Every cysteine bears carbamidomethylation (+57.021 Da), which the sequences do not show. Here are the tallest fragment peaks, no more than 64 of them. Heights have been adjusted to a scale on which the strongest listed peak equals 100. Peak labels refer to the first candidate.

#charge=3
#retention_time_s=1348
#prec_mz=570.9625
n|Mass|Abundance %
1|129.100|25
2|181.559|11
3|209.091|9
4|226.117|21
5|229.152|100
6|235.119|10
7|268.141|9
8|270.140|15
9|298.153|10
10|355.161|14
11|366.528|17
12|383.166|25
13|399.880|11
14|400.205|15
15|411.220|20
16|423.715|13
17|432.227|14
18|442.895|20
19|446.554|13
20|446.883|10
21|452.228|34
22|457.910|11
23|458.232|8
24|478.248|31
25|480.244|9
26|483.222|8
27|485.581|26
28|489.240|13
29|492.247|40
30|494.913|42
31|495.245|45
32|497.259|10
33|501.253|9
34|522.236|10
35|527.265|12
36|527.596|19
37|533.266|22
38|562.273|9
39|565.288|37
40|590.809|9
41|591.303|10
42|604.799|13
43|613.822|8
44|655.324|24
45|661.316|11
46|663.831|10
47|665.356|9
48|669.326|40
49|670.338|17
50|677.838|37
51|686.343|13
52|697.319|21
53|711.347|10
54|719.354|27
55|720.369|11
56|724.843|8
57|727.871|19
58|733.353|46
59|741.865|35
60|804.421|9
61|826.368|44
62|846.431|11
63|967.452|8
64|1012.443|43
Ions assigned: y2 (229.152); b2 (268.141); b4++ (270.140); int. PQE (355.161); b3 (383.166); b7-NH3++ (423.715); b7++ (432.227); b8-NH3++ (492.247); b4-NH3 (522.236); precursor-NH3+++ (565.288); b10-NH3++ (604.799); b11-NH3++ (669.326); b11++ (677.838); b12-NH3++ (733.353); b12++ (741.865); b7-NH3 (846.431)
Candidate sequences:
- [-17.0265]-QRDRPARHPQEQPL (good, 90%)
Modifications: cyclisation to pyroglutamate on the N-terminus
Theoretical neutral mass: 1709.8710 Da
Mass error: -3.1 ppm
Order taken from the database: Q1-R2, P5-R7, H8-E11, P13-L14

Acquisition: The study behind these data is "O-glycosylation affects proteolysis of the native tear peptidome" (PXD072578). Source species: Homo sapiens. Recorded for this sample: material: tear fluid; extract: endogenous peptides (10 kDa filtrate). Enzyme field: none; sample not digested. Instrument used: Orbitrap Eclipse. Fragmentation used: HCD.